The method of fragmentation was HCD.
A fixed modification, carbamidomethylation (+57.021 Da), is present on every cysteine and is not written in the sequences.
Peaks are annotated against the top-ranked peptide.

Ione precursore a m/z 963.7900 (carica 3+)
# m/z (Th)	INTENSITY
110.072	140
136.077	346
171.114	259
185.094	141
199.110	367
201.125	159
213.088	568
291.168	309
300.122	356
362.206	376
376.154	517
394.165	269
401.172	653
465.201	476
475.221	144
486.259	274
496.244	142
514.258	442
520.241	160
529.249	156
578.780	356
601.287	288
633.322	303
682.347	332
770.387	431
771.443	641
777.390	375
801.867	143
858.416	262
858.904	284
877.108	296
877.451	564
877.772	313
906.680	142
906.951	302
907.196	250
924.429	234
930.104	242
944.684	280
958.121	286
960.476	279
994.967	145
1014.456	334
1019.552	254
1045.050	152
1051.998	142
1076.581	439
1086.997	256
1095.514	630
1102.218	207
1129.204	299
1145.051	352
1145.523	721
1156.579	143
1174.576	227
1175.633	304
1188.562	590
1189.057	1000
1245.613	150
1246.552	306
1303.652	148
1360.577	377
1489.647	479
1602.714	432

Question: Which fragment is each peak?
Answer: y3+ at 291.168; y4+ at 362.206; y7+ at 633.322; y8+ at 770.387; y10+ at 1014.456; y11+ at 1145.523; y12+ at 1246.552; y13+ at 1360.577; y14+ at 1489.647; y15+ at 1602.714; y15++ at 801.867; y16++ at 858.416; y19++ at 994.967; y20++ at 1051.998; y21++ at 1095.514; y22++ at 1145.051; y23++ at 1188.562; b2+ at 199.110; b4+ at 401.172; b5+ at 514.258; b6+ at 601.287; b12+ at 1174.576; y21-NH3++ at 1086.997; b5-H2O+ at 496.244; b7-H2O+ at 682.347; b12-H2O+ at 1156.579; a2+ at 171.114; a5+ at 486.259; p-NH3+++ at 958.121; int. PS at 185.094; int. LS at 201.125; int. PSD at 300.122; immonium H at 110.072; y23++ iso1 at 1189.057

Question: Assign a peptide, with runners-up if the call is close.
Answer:
1. TPSDLSVSNSSVILENTMEDHAAEASGK (confidence 99%)

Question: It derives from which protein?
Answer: Serine/threonine-protein phosphatase 4 regulatory subunit 1 (PPP4R1, Q8TF05), residues 366 to 393.

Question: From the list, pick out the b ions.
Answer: b2, b4, b5, b6 and b12.

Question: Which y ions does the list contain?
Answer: y3, y4, y7, y8, y10, y11, y12, y13, y14, y15, y16, y19, y20, y21, y22 and y23.

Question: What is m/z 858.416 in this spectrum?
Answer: Ion: y16++. m/z: 858.416. Corresponds to the last 16 residues (ILENTMEDHAAEASGK), charge 2+.